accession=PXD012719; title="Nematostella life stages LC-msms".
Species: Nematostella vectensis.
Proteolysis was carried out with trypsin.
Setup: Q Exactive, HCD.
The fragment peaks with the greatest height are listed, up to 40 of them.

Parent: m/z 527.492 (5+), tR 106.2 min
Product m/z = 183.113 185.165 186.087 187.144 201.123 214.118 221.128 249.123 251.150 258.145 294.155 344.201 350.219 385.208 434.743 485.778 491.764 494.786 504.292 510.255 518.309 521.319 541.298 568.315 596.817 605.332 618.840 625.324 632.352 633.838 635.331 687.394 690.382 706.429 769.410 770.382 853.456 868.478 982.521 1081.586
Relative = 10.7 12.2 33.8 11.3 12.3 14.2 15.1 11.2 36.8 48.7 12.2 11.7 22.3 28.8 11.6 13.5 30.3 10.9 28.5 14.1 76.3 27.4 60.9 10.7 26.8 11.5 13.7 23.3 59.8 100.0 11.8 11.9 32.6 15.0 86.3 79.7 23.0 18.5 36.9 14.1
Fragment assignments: 518.31 (y4) | 632.35 (y5 +N) | 769.41 (y6 +H) | 385.21 (y6^2) | 868.48 (y7 +V) | 434.74 (y7^2) | 982.52 (y8 +N) | 491.76 (y8^2) | 1081.59 (y9 +V) | 541.30 (y9^2) | 605.33 (y10^2 +Q) | 633.84 (y11^2 +G) | 690.38 (y12^2 +L) | 251.15 (b2 +LH) | 350.22 (b3 +V) | 521.32 (b4 +K(+43.01)) | 596.82 (y10-NH3^2) | 625.32 (y11-NH3^2) | 504.29 (b4-NH3) | 687.39 (b6-H2O) | 344.20 (b6-H2O^2) | 494.79 (b9-H2O^2) | 568.32 (b10-H2O^2) | 618.84 (b11-H2O^2) | 183.11 (internal-SI-H2O) | 186.09 (internal-GQ) | 201.12 (internal-SI) | 214.12 (internal-VN) | 221.13 (internal-TF-CO) | 249.12 (internal-TF)
Call: LHVK(+43.01)PSISTFTLGQVNVHNPFVR
Confidence: 60%
Alternatives: (+43.01)-LHVKPSISTFTLGQVNVHNPFVR [30%]